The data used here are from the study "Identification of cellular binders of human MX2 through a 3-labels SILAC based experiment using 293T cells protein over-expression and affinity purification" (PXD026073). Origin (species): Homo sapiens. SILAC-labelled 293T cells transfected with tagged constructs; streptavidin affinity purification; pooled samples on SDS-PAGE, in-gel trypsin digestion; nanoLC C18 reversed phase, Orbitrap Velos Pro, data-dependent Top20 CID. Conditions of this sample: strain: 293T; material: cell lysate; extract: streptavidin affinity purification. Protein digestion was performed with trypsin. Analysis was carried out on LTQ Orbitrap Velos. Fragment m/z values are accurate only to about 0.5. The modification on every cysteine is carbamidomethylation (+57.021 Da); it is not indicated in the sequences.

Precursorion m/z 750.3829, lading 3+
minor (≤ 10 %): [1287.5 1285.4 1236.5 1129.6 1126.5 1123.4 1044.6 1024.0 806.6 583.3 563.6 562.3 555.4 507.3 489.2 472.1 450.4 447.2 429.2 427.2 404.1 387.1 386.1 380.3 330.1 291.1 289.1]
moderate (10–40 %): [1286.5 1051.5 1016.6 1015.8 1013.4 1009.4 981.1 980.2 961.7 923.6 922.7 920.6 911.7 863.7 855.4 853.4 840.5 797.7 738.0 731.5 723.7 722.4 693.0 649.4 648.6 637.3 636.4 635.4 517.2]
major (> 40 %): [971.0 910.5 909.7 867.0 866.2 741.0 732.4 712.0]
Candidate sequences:
1. DGK(+8.01)TLNDELEIIEGMK(+8.01)FDR(+10.01) (prob. 0.99)
PTMs: a heavy SILAC label on K3, a heavy SILAC label on K16 and a heavy SILAC label on R19 | Monoisotopic mass: 2248.1256 Da | Bonds covered: 9 of 18 | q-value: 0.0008 | Protein: 60 kDa heat shock protein, mitochondrial (HSPD1, P10809) | Position in protein: 203-221 | Stretches of unproven order: N6-E10, I12-M15, F17-R19
Assignments: 447.2 = y3; 583.3 = y4; 1013.4 = y8; 507.3 = y8²⁺; 1126.5 = y9; 863.7 = y14²⁺; 920.6 = y15²⁺; 971.0 = y16²⁺; 693.0 = y17³⁺; 712.0 = y18³⁺; 1123.4 = b10; 562.3 = b10²⁺; 1236.5 = b11; 429.2 = y3-H2O; 291.1 = b3-H2O; 1024.0 = b18-H2O²⁺; 853.4 = a8